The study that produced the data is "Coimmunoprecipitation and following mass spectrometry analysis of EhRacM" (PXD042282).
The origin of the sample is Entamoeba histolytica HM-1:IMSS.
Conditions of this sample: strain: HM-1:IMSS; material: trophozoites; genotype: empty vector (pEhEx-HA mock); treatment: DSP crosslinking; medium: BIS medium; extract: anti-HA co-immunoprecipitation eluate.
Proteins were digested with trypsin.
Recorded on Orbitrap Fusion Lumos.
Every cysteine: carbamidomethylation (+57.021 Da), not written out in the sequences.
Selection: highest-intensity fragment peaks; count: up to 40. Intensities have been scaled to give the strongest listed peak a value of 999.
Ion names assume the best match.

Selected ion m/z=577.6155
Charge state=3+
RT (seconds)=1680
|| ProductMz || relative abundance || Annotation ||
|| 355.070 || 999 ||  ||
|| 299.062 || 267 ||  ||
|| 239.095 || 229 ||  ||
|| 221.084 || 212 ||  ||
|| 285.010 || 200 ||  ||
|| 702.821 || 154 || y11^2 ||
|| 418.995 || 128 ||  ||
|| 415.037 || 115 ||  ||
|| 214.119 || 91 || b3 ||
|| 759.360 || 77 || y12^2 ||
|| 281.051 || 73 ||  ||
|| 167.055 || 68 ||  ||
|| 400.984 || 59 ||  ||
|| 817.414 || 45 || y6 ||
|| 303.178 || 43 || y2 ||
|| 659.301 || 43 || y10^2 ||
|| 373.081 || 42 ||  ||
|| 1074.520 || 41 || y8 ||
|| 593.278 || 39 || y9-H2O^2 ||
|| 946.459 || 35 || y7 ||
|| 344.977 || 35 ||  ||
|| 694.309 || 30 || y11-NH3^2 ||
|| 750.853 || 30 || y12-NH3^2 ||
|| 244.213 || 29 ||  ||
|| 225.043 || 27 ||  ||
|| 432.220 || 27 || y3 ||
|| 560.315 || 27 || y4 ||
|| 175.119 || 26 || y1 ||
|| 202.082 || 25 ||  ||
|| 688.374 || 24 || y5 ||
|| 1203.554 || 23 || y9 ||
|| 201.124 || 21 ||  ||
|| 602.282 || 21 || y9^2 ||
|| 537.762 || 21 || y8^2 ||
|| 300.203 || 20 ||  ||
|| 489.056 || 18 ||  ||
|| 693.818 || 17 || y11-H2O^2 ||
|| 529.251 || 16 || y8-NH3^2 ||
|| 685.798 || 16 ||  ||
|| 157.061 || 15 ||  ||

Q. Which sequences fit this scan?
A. GGVLSNEQEEQKEQR (99%)

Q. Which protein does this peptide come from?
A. Uncharacterized protein (EHI_156330, C4M4D3), residues 652 to 666.

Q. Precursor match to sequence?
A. The theoretical m/z is 577.6150, which gives an error of +0.9 ppm.

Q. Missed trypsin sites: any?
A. missed=1; after K12.